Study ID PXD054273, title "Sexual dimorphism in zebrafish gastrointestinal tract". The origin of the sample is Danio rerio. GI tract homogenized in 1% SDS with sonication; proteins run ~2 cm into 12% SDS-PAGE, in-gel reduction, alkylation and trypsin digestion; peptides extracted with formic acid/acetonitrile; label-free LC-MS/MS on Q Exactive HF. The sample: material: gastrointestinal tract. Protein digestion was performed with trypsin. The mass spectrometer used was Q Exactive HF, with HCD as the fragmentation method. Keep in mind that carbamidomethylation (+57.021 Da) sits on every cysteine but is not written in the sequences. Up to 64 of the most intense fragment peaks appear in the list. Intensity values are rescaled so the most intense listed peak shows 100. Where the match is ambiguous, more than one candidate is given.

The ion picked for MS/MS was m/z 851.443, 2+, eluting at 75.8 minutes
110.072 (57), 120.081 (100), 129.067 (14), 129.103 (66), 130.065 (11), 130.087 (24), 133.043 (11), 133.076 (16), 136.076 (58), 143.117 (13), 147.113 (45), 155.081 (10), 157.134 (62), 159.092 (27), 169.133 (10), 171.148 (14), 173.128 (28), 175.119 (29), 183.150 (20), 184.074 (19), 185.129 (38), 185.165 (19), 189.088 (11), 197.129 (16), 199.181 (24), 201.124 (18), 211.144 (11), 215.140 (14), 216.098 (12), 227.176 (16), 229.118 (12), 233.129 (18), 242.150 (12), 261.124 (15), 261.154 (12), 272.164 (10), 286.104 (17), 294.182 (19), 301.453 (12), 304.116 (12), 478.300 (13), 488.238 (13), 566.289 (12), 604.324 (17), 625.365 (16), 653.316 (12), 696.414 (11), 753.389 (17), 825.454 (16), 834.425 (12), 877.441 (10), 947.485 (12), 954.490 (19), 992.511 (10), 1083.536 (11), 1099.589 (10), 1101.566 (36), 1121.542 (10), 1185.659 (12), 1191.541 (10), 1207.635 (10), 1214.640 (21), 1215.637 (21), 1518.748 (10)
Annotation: 120.081: F immonium; 129.103: y1-H2O; 130.087: y1-NH3; 147.113: y1; 157.134: a2; 185.129: b2; 272.164: b3; 286.104: int(SSE-H2O); 294.182: y2; 304.116: int(SSE); 478.300: y4; 488.238: b5; 625.365: y5; 696.414: y6; 825.454: y7; 877.441: b8; 954.490: y8; 1083.536: y9-H2O; 1101.566: y9; 1214.640: y10; 1215.637: y10 iso1
Best hit: AISSELFEEAFAIFK
ID confidence: 99%
Alternative assignments: none
PTMs: none
Explained intensity: 45%
Cleavages seen: 11 of 14
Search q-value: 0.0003
From protein: Clathrin heavy chain (cltca, A0A286YAZ4)
Location: 1063-1077
Protein's organism: Danio rerio
Peptide ends: one end was not made by the enzyme
Residues the ladder does not order: A1-I2, S4-E5, A12-I13